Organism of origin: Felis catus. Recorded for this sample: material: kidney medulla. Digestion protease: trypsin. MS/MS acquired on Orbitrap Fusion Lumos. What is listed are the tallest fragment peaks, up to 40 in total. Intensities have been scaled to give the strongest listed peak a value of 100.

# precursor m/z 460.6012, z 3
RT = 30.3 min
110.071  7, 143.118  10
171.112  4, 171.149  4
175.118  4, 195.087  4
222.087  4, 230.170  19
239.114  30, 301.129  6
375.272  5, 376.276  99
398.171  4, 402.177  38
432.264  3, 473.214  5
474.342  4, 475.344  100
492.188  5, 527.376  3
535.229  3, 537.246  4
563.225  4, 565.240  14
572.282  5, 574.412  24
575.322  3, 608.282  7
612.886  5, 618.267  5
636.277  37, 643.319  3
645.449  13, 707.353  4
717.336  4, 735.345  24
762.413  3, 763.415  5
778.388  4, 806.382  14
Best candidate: THYYAVAVVK[TMT6plex]
How sure: secure, 99%
Competing matches: none in contention
Intensity explained: 87%
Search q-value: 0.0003
Observed mass: 1378.782 Da
Fragment ions:
110.071 Imm-H
143.118 internal AV-CO
171.112 internal AV
230.170 tag ion
239.114 b2
301.129 internal HY
376.276 y1
398.171 internal YYA
402.177 b3
475.344 y2
535.229 internal HYYA
537.246 a4
565.240 b4
574.412 y3
608.282 a5
618.267 b5-H2O
636.277 b5
645.449 y4
707.353 a6
717.336 b6-H2O
735.345 b6
778.388 a7
806.382 b7